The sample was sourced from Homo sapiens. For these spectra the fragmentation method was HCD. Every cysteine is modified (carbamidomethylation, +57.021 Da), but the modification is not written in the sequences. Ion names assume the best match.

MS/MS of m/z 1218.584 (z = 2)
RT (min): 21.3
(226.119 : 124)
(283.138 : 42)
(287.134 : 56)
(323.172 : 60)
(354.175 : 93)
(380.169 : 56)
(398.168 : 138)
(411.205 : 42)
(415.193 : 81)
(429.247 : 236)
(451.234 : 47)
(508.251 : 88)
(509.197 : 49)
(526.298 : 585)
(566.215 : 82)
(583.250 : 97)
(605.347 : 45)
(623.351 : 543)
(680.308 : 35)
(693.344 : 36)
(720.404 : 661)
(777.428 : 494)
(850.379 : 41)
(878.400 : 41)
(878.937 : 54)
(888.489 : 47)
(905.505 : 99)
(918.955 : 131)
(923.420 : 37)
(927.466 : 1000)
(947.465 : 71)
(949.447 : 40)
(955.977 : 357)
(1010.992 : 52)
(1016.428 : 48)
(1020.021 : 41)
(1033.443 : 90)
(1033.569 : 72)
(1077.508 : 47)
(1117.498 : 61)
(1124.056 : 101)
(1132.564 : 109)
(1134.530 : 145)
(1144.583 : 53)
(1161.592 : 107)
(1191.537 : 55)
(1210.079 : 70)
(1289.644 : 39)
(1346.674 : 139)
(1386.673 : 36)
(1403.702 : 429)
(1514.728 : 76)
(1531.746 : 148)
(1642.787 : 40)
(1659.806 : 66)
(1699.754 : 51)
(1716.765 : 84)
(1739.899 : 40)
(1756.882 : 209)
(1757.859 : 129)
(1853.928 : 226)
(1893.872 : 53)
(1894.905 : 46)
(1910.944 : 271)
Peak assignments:
y(18)++ 927.47
y(7) 720.40
y(5) 526.30
y(6) 623.35
y(8) 777.43
y(14) 1403.70
y(19)++ 955.98
y(19) 1910.94
y(4) 429.25
y(18) 1853.93
y(17) 1756.88
y(15) 1531.75
y(13) 1346.67
b(4) 398.17
y(18)-NH3++ 918.96
int PQ 226.12
y(22)++ 1132.56
y(11) 1161.59
y(22)-NH3++ 1124.06
b(6) 583.25
int PQQ 354.18
int PQQGP 508.25
b(17) 1716.77
b(6)-NH3 566.22
y(15)-NH3 1514.73
y(19)-NH3++ 947.47
parent-NH3++ 1210.08
y(16) 1659.81
int PPQ 323.17
y(17)++ 878.94
y(11)-NH3 1144.58
b(19)-NH3 1893.87
b(17)-NH3 1699.75
b(5)-NH3 509.20
b(10)-NH3 1016.43
int GPQ 283.14
y(20)++ 1020.02
y(16)-NH3 1642.79
y(12) 1289.64
y(14)-NH3 1386.67
b(7) 680.31
Best match: DGPQQGPPQQGGQQQQGPPPPQGK (prob. 99%)
Modifications: none
Chemical formula: C102H158N34O36
Theoretical neutral mass: 2435.1578 Da
Bond coverage: 16 of 23
From protein: Salivary acidic proline-rich phosphoprotein 1/2 (PRH1, P02810)
Protein positions: 67-90
Species: Homo sapiens
Measured neutral mass: 2435.153 Da
Order taken from the database: D1-G2, P3-Q4, P21-K24